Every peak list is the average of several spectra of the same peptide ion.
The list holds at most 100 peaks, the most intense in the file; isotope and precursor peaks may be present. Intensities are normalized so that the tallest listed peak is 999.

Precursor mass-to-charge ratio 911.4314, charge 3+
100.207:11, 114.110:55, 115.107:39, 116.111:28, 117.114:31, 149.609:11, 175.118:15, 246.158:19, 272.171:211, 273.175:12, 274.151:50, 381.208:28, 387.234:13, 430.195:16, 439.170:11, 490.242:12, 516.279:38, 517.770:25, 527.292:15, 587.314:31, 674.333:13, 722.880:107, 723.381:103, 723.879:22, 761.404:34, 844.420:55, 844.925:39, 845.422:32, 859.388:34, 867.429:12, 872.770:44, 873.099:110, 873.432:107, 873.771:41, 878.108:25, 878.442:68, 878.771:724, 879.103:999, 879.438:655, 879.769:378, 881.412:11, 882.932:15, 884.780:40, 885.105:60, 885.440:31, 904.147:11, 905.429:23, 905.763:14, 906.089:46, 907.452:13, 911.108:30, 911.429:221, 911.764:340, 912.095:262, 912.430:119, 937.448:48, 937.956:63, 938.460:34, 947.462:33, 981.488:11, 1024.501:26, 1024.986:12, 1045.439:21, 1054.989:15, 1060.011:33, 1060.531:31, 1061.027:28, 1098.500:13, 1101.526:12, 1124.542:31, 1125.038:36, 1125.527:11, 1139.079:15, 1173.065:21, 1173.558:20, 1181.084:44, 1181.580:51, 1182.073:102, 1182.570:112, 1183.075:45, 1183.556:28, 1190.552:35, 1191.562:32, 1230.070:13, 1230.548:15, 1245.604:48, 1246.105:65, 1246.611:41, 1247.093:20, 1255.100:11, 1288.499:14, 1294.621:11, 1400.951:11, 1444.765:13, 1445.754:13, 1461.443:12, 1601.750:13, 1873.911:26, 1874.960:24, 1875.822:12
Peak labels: 175.118: y1 | 272.171: y2 | 439.170: y3 | 859.388: y7 | 430.195: y7^2 | 1045.439: y9 | 1230.070: y23^2 | 274.151: b1 | 387.234: b2 | 516.279: b3 | 587.314: b4 | 674.333: b5 | 878.442: b7 | 517.770: b8^2 | 1444.765: b12 | 722.880: b12^2 | 844.420: b15^2 | 1873.911: b17 | 937.448: b17^2 | 527.292: y5-H3PO4 | 761.404: y7-H3PO4 | 381.208: y7-H3PO4^2 | 947.462: y9-H3PO4 | 1190.552: y12-H3PO4 | 907.452: y18-H3PO4^2 | 1024.501: y20-H3PO4^2 | 1060.011: y21-H3PO4^2 | 1124.542: y22-H3PO4^2 | 1181.084: y23-H3PO4^2 | 1182.073: b22-H3PO4^2 | 246.158: a1 | 878.771: precursor-H3PO4^3 | 905.429: precursor-H2O^3 | 911.429: precursor^3 | 114.110: reporter ion | 115.107: reporter ion | 116.111: reporter ion | 117.114: reporter ion | 273.175: y2 M+1 | 723.381: b12^2 M+1 | 723.879: b12^2 M+2 | 844.925: b15^2 M+1 | 845.422: b15^2 M+2 | 879.103: precursor-H3PO4^3 M+1 | 879.438: precursor-H3PO4^3 M+2 | 879.769: precursor-H3PO4^3 M+3 | 905.763: precursor-H2O^3 M+1 | 911.764: precursor^3 M+1 | 912.095: precursor^3 M+2 | 912.430: precursor^3 M+3 | 937.956: b17^2 M+1 | 938.460: b17^2 M+2 | 1024.986: y20-H3PO4^2 M+1 | 1060.531: y21-H3PO4^2 M+1 | 1061.027: y21-H3PO4^2 M+2 | 1125.038: y22-H3PO4^2 M+1 | 1125.527: y22-H3PO4^2 M+2 | 1181.580: y23-H3PO4^2 M+1 | 1182.570: b22-H3PO4^2 M+1 | 1183.075: b22-H3PO4^2 M+2 | 1191.562: y12-H3PO4 M+1 | 1445.754: b12 M+1
What it could be:
1. (itraq4)-ELEASFGRPVVDGADGEPHSVS(ph)PR, probability 95%
2. (itraq4)-ELEASFGRPVVDGADGEPHS(ph)VSPR, probability 5%
The site of the modification is ambiguous.
PTMs: an iTRAQ 4-plex tag on the N-terminus and phosphorylation on S22
Molecular formula: C111[13C]3H179N33[15N]O42P
Monoisotopic mass: 2731.2725 Da
Cleavages seen: 13 of 23
Species: Mus musculus
Residues the ladder does not order: F6-G7, P9-D12, G13-D15, G16-E17, P18-V21

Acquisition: Sample from Mus musculus. Precursor fragmentation: HCD.